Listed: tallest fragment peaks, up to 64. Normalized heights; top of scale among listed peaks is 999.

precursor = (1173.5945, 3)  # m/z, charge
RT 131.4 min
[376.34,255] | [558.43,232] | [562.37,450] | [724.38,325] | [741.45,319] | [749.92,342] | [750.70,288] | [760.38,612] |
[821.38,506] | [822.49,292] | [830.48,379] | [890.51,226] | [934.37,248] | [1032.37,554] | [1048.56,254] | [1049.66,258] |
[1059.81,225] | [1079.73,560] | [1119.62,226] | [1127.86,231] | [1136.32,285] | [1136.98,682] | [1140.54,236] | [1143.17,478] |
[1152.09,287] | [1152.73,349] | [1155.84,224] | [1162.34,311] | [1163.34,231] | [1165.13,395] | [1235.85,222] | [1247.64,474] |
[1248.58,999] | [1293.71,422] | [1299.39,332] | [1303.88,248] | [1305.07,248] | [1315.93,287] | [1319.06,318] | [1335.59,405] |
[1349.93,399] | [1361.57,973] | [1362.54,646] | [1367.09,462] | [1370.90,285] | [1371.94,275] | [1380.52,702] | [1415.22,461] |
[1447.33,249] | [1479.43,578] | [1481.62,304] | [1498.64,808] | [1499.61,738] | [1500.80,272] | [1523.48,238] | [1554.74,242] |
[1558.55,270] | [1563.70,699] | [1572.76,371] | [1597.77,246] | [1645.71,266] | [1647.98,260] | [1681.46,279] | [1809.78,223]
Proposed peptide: [TMT6plex]-TNISDEE[Methyl]SEQATEMLVHNAQNLMQSVK[TMT6plex] (low, 55%); [TMT6plex]-TNISDE[Methyl]ESEQATEMLVHNAQNLMQSVK[TMT6plex] (very low, 30%)
Localization is not certain.
Assigned peaks for the leading candidate: 376.34: y1, 558.43: b3, 562.37: y3, 749.92: y11(2+), 760.38: b5, 821.38: y5, 822.49: y5 isotope, 830.48: b13-H2O(2+), 934.37: y6, 1032.37: b7, 1048.56: y7, 1079.73: b17(2+), 1119.62: b8, 1136.98: b18(2+), 1235.85: b20(2+) or y20-NH3(2+), 1247.64: y9, 1248.58: b9, 1315.93: y21(2+), 1349.93: b22(2+), 1361.57: y10, 1362.54: y10 isotope, 1380.52: y22(2+), 1415.22: b23(2+), 1479.43: b24(2+), 1481.62: y24(2+), 1498.64: y11, 1499.61: y11 isotope, 1597.77: y12

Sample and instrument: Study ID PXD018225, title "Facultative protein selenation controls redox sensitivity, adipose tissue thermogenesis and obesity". Sample origin: Mus musculus. Peptides were generated by digestion with trypsin. MS/MS on LTQ Orbitrap Velos, fragmentation by CID. Low-resolution MS/MS; allow 0.5 m/z on fragment masses.